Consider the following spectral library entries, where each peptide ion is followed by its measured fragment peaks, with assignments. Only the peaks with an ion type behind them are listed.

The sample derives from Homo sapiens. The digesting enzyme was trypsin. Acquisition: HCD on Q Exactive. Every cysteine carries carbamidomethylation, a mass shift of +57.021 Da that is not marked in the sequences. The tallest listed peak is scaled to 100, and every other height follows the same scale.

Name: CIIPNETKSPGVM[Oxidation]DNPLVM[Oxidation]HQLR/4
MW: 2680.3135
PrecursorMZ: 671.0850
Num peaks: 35
133.043 5 a(1)
175.119 12 y(1)
212.103 10 int PN
246.127 100 a(2)
274.122 69 b(2)
288.202 3 y(2)
341.145 10 int PNE
387.205 10 b(3)
416.262 4 y(3)
442.193 7 int PNET
473.285 4 y(8)-64^2
505.283 18 y(8)^2
516.210 3 int PGVM[Oxidation]D
553.319 12 y(4)
562.302 3 y(9)^2
570.288 4 int PNETK
636.355 12 y(5)-64
657.319 6 int PNETKS
700.354 13 y(5)
735.428 9 y(6)-64
765.710 8 y(20)^3
766.044 14 y(20)^3+i
782.402 4 y(6)-17
787.907 7 y(14)-64^2
799.423 19 y(6)
811.393 3 y(14)-17^2
819.906 10 y(14)^2
831.419 4 y(15)-64^2
848.508 3 y(7)-64
863.417 5 y(15)^2
912.508 5 y(7)
945.561 14 y(8)-64
1009.558 23 y(8)
1123.604 6 y(9)
1238.627 3 y(10)
Posterior probability: 0.99

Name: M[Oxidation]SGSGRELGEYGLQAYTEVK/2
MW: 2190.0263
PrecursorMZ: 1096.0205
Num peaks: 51
101.071 2 Imm-Q
129.102 7 y(1)-18
130.086 5 y(1)-17
136.075 4 Imm-Y
147.112 10 y(1)
228.170 2 y(2)-18
231.097 3 int TE
246.181 18 y(2)
357.212 5 y(3)-18
375.223 6 y(3)
394.159 2 int YTE
476.270 15 y(4)
592.251 2 b(6)
620.766 5 b(12)^2
639.333 11 y(5)
677.309 4 b(13)^2
710.370 9 y(6)
732.331 3 b(14)-18^2
741.336 10 b(14)^2
767.849 2 b(15)-18^2
776.854 14 b(15)^2
834.375 5 b(8)
838.430 5 y(7)
858.386 3 b(16)^2
891.397 2 b(9)
899.902 3 b(17)-18^2
908.909 3 b(17)^2
956.438 5 b(10)-64
964.427 3 b(18)-18^2
978.985 3 y(18)^2
1008.534 5 y(9)
1020.438 10 b(10)
1064.017 100 precursor-64^2
1087.010 9 precursor-18^2
1119.502 3 b(11)-64
1171.596 6 y(10)
1183.501 7 b(11)
1240.523 4 b(12)
1289.609 5 b(13)-64
1325.614 2 a(13)
1353.608 12 b(13)
1357.661 4 y(12)
1417.666 6 b(14)-64
1481.665 10 b(14)
1488.707 5 b(15)-64
1552.704 8 b(15)
1651.761 4 b(16)-64
1715.763 6 b(16)
1752.813 2 b(17)-64
1881.860 5 b(18)-64
1945.856 5 b(18)
Posterior probability: 0.99

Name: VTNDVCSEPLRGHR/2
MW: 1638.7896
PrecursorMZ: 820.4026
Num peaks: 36
175.119 56 y(1)
201.123 6 b(2)
230.077 2 int ND
312.178 2 y(2)
331.124 6 int TND
369.198 12 y(3)
412.181 2 b(4)-18
430.193 17 b(4)
476.260 3 y(8)^2
501.266 2 a(5)
529.260 3 b(5)
556.277 6 y(9)^2
596.799 2 y(10)-18^2
605.807 100 y(10)^2
654.810 3 y(11)-17^2
663.319 5 y(11)^2
711.827 3 y(12)-17^2
718.411 18 y(6)-17
720.341 8 y(12)^2
735.434 19 y(6)
762.358 2 y(13)-17^2
770.865 7 y(13)^2
811.394 40 precursor-18^2
811.889 56 precursor-17^2
847.449 2 y(7)-17
864.474 2 y(7)
905.359 2 b(8)
934.482 10 y(8)-17
1094.515 20 y(9)-17
1111.538 3 y(9)
1193.578 3 y(10)-17
1271.611 3 b(11)
1308.621 2 y(11)-17
1328.621 2 b(12)
1421.670 2 y(12)-18
1465.683 43 b(13)
Posterior probability: 0.99

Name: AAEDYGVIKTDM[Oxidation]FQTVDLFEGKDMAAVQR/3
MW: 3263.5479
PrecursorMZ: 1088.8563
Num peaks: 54
115.087 16 a(2)
120.081 14 Imm-F
136.076 8 Imm-Y
143.081 29 b(2)
175.119 25 y(1)
245.077 12 int ED
272.124 12 b(3)
303.177 18 y(2)
316.114 12 int AED
316.149 9 int TVD
387.151 40 b(4)
402.245 14 y(3)
435.187 12 int DYGV
473.283 22 y(4)
488.255 16 y(9)^2
522.219 18 a(5)
543.771 10 y(10)-18^2
544.319 22 y(5)
550.214 19 b(5)
552.776 13 y(10)^2
607.234 30 b(6)
626.310 25 y(11)^2
675.359 57 y(6)
678.309 17 a(7)
682.852 39 y(12)^2
688.293 11 b(7)-18
706.303 54 b(7)
740.365 20 y(13)^2
789.900 10 y(14)^2
790.387 71 y(7)
819.387 22 b(8)
834.881 12 b(15)-18^2
840.424 13 y(15)^2
918.482 19 y(8)
950.935 10 b(17)^2
975.502 100 y(9)
1048.529 9 b(10)
1067.523 56 precursor-64^3
1083.185 19 precursor-17^3
1104.545 69 y(10)
1127.544 17 y(20)-64^2
1159.543 22 y(20)^2
1163.556 11 b(11)
1191.591 22 y(21)-64^2
1223.590 29 y(21)^2
1248.133 18 y(22)-64^2
1251.614 70 y(11)
1280.132 25 y(22)^2
1326.179 11 y(24)-64^2
1358.177 13 y(24)^2
1364.698 29 y(12)
1479.724 49 y(13)
1578.793 14 y(14)
1679.841 15 y(15)
Posterior probability: 0.99

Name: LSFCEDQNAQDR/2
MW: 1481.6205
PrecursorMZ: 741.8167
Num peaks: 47
120.081 100 Imm-F
133.043 20 Imm-C(cam)
173.128 16 a(2)
175.119 27 y(1)
183.112 5 b(2)-18
201.123 15 b(2)
207.113 16 int SF-28
217.097 4 int SF-18
235.106 5 int SF
262.085 7 int CE-28
280.110 6 int FC-28
290.080 13 int CE
290.145 19 y(2)
308.106 20 int FC
330.180 20 b(3)-18
348.191 2 b(3)
395.137 5 int SFC
401.177 3 y(3)-17
405.105 10 int CED
418.203 22 y(3)
437.148 4 int FCE
480.226 3 a(4)
489.240 27 y(4)
508.221 4 b(4)
524.179 3 int SFCE
533.166 4 int CEDQ
552.175 5 int FCED
559.218 7 y(9)-18^2
568.224 17 y(9)^2
586.254 5 y(5)-17
603.282 39 y(5)
641.757 8 y(10)^2
713.329 3 y(6)-18
714.313 15 y(6)-17
731.340 45 y(6)
829.344 8 y(7)-17
846.367 80 y(7)
957.398 12 y(8)-18
958.385 11 y(8)-17
975.409 99 y(8)
1117.429 5 y(9)-18
1118.412 12 y(9)-17
1135.440 100 y(9)
1265.484 3 y(10)-17
1282.508 34 y(10)
1351.526 4 y(11)-18
1369.542 20 y(11)
Posterior probability: 0.99